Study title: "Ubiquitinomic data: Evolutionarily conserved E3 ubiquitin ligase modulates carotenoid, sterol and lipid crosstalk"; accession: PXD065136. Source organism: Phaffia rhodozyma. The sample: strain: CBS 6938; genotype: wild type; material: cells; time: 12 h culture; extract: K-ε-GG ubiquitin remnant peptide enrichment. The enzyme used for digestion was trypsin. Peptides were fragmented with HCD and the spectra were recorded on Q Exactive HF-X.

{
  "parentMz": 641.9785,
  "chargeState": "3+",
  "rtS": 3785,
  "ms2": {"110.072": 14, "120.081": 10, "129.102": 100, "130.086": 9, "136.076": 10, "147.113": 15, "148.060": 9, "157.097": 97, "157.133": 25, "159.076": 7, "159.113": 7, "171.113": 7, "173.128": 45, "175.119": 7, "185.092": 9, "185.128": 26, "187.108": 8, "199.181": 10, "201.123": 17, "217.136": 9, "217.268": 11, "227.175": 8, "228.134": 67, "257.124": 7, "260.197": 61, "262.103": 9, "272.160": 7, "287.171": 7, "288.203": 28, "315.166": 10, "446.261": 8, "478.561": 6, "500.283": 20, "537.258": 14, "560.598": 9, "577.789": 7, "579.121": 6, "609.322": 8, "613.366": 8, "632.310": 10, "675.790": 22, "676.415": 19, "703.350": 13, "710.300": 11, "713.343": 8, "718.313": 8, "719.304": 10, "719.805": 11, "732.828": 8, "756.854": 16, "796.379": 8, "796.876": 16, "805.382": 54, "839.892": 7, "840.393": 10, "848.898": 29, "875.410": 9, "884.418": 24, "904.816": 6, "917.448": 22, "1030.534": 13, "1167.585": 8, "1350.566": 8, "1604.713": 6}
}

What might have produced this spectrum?
(+43.01)-LASPSEEHLGNHYADLK (very likely, 85%)

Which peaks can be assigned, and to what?
147.11 [y1], 260.20 [y2], 446.26 [y4], 609.32 [y5], 917.45 [y8], 1030.53 [y9], 1167.59 [y10], 713.34 [y12(2+)], 756.85 [y13(2+)], 805.38 [y14(2+)], 537.26 [y14(3+)], 848.90 [y15(2+)], 884.42 [y16(2+)], 157.10 [b1], 228.13 [b2], 315.17 [b3], 130.09 [y1-NH3], 796.38 [y14-H2O(2+)], 796.88 [y14-NH3(2+)], 839.89 [y15-H2O(2+)], 840.39 [y15-NH3(2+)], 875.41 [y16-H2O(2+)], 129.10 [a1], 287.17 [a3], 159.08 [AS internal], 171.11 [LG internal], 185.09 [SP internal], 110.07 [imm(H)], 136.08 [imm(Y)]